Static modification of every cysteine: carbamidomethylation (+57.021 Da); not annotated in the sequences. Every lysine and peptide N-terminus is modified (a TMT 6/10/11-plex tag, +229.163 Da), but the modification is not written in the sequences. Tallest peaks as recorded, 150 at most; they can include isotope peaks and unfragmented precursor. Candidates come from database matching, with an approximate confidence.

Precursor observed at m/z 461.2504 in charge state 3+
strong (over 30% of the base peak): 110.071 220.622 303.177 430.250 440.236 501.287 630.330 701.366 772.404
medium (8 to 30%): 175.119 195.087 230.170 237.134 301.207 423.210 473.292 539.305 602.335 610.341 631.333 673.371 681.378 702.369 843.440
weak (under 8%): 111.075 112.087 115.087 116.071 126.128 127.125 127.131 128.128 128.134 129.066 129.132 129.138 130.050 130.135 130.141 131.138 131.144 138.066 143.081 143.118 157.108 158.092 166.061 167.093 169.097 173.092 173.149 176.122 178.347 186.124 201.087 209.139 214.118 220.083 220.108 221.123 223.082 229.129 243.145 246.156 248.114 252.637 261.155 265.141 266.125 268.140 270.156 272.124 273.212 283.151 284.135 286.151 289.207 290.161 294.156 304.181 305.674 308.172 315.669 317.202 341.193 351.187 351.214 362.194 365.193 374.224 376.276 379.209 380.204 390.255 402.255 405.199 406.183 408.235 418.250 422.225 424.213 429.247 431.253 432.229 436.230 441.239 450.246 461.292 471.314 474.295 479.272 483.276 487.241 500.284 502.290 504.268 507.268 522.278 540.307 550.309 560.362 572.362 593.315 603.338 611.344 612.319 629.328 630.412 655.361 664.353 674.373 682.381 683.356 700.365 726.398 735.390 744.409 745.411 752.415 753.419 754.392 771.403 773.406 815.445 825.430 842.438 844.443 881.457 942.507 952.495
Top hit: AEAEAAAVHGAR (99%)
Error: -1.4 ppm; Share of listed intensity explained: 90%; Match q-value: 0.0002; From protein: RNA-binding protein 26 (RBM26, Q5T8P6); Position in protein: 936-947; Protein's organism: Homo sapiens
Peak labels: 110.071 [immonium H], 111.075 [immonium H iso1], 112.087 [immonium R-NH3], 115.087 [internal-AA-CO], 126.128 [reporter], 127.125 [reporter], 127.131 [reporter], 128.128 [reporter], 128.134 [reporter], 129.066 [internal-GA], 129.132 [reporter], 129.138 [reporter], 130.135 [reporter], 130.141 [reporter], 131.138 [reporter], 131.144 [reporter], 143.081 [internal-AA], 157.108 [y1-H2O], 158.092 [y1-NH3], 167.093 [internal-HG-CO], 173.092 [internal-EA-CO], 175.119 [y1], 176.122 [y1 iso1], 195.087 [internal-HG], 201.087 [internal-EA], 209.139 [internal-VH-CO], 214.118 [internal-AAA], 220.622 [y4++], 221.123 [y4++ iso1], 229.129 [y2-NH3], 230.170 [whole tag], 237.134 [internal-VH], 246.156 [y2], 266.125 [internal-HGA], 270.156 [y5++], 272.124 [internal-AEA], 273.212 [a1], 286.151 [y3-NH3], 294.156 [internal-VHG], 301.207 [b1], 303.177 [y3], 304.181 [y3 iso1], 305.674 [y6++], 308.172 [internal-AVH], 341.193 [y7++], 365.193 [internal-AVHG], 379.209 [internal-AAVH], 402.255 [a2], 422.225 [y4-H2O], 423.210 [y4-NH3], 424.213 [y4-NH3 iso1], 430.250 [b2], 431.253 [b2 iso1], 432.229 [y9-H2O++], 440.236 [y4], 441.239 [y4 iso1], 473.292 [a3], 474.295 [a3 iso1], 483.276 [b3-H2O], 501.287 [b3], 502.290 [b3 iso1], 522.278 [y5-NH3], 539.305 [y5], 540.307 [y5 iso1], 593.315 [y6-NH3], 602.335 [a4], 603.338 [a4 iso1], 610.341 [y6], 611.344 [y6 iso1], 612.319 [b4-H2O], 630.330 [b4], 631.333 [b4 iso1], 664.353 [y7-NH3], 673.371 [a5], 674.373 [a5 iso1], 681.378 [y7], 682.381 [y7 iso1], 683.356 [b5-H2O], 701.366 [b5], 702.369 [b5 iso1], 735.390 [y8-NH3], 744.409 [a6], 745.411 [a6 iso1], 752.415 [y8], 753.419 [y8 iso1], 754.392 [b6-H2O], 772.404 [b6], 773.406 [b6 iso1], 815.445 [a7], 825.430 [b7-H2O], 843.440 [b7], 844.443 [b7 iso1], 881.457 [y9], 942.507 [b8], 952.495 [y10]

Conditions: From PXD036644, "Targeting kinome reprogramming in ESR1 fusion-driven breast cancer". Organisms in this study: Homo sapiens and Mus musculus. Sample details: material: patient-derived xenograft tumor; clinical group: ER-positive breast cancer; fraction: 05. Proteins were digested with trypsin. Peptides were fragmented with HCD and the spectra were recorded on LTQ Orbitrap.